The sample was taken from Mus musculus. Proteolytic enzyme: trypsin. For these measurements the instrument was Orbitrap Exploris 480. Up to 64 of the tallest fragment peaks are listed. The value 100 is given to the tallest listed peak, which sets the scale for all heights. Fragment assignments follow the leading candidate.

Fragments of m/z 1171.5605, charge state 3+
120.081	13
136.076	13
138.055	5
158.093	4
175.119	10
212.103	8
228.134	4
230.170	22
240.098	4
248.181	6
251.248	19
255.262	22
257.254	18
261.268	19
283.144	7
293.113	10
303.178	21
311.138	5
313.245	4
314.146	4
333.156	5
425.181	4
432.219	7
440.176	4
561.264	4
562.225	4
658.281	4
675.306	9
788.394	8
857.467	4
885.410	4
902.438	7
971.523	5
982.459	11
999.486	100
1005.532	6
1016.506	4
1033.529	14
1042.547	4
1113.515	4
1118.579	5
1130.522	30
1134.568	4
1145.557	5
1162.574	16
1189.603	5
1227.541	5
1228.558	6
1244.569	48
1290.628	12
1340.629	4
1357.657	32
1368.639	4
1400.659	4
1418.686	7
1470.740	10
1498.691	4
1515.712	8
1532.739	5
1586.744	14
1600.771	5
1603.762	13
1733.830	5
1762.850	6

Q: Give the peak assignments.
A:
y8 999.486
y10 1244.569
y11 1357.657
y9 1130.522
whole tag 230.170
y2 303.178
b8 1162.574
b12-NH3 1586.744
b7 1033.529
imm F 120.081
imm Y 136.076
b12 1603.762
b9 1290.628
y8-NH3 982.459
y12 1470.740
YE internal 293.113
y1 175.119
y5 675.306
b11-NH3 1515.712
PN internal 212.103
y6 788.394
y3 432.219
y7 902.438
b10 1418.686
FY-CO internal 283.144
y14 1762.850
a7 1005.532
b8-NH3 1145.557
y10-NH3 1227.541
b13-NH3 1733.830
b11 1532.739
NAF internal 333.156
FY internal 311.138
QNA internal 314.146
LN internal 228.134
y7-NH3 885.410
b10-H2O 1400.659
y5-NH3 658.281
y4 561.264
a8 1134.568
b7-NH3 1016.506
b5 562.225
y1-NH3 158.093
y9-NH3 1113.515
y11-NH3 1340.629

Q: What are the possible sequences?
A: ADNNFNK[TMT6plex]EQQNAFYEILNMPNLNEEQR, 0.99

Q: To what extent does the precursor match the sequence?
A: The error is -0.9 ppm relative to the theoretical m/z of 1171.5616.

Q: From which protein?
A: Immunoglobulin G-binding protein A (spa, P38507, Staphylococcus aureus), residues 154 to 180.

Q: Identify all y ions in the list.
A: y1, y2, y3, y4, y5, y6, y7, y8, y9, y10, y11, y12 and y14.

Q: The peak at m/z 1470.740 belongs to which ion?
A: The annotation at m/z 1470.740 is y12, which stands for the last 12 residues (ILNMPNLNEEQR), charge 1+.